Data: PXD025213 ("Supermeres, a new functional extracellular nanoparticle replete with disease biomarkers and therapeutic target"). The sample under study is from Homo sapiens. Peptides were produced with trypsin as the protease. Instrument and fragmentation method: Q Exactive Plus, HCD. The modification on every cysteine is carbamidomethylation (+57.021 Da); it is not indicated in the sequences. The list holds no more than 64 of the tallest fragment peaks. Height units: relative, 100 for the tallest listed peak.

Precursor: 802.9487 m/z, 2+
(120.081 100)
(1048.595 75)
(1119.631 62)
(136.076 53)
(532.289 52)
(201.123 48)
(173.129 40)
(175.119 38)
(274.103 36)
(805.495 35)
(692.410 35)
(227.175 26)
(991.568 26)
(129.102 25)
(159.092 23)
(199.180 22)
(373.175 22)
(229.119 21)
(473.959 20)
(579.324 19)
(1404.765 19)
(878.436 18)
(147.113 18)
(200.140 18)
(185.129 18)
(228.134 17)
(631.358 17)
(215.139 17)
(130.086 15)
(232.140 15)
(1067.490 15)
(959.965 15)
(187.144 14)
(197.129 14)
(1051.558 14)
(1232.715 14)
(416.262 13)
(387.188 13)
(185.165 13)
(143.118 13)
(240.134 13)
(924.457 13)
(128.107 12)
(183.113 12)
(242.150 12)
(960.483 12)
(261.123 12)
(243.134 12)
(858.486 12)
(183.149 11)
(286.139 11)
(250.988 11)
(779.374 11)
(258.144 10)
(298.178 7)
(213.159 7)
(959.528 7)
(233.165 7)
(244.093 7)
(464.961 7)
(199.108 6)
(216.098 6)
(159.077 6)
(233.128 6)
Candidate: VTGDLAGWIIYALGR
Conf.: secure
Runners-up: nothing close
PTMs: none
Formula: C75H117N19O20
Calculated monoisotopic mass: 1603.8722 Da
Intensity explained: 56%
Cleavages seen: 12 of 14
Organism: Homo sapiens
Measured neutral mass: 1603.883 Da
Peak assignments: y9 at 1048.595 | y10 at 1119.631 | immonium Y at 136.076 | b2 at 201.123 | a2 at 173.129 | y1 at 175.119 | internal TGD at 274.103 | y7 at 805.495 | y6 at 692.410 | internal II at 227.175 | y8 at 991.568 | immonium W at 159.092 | internal II-CO at 199.180 | b4 at 373.175 | internal DL at 229.119 | y5 at 579.324 | y13 at 1404.765 | internal LA at 185.129 | y2 at 232.140 | y11 at 1232.715 | y4 at 416.262 | internal TGDL at 387.188 | b3-H2O at 240.134 | b2-H2O at 183.113 | internal LAG at 242.150 | internal GDL at 286.139 | b3 at 258.144 | internal TG at 159.077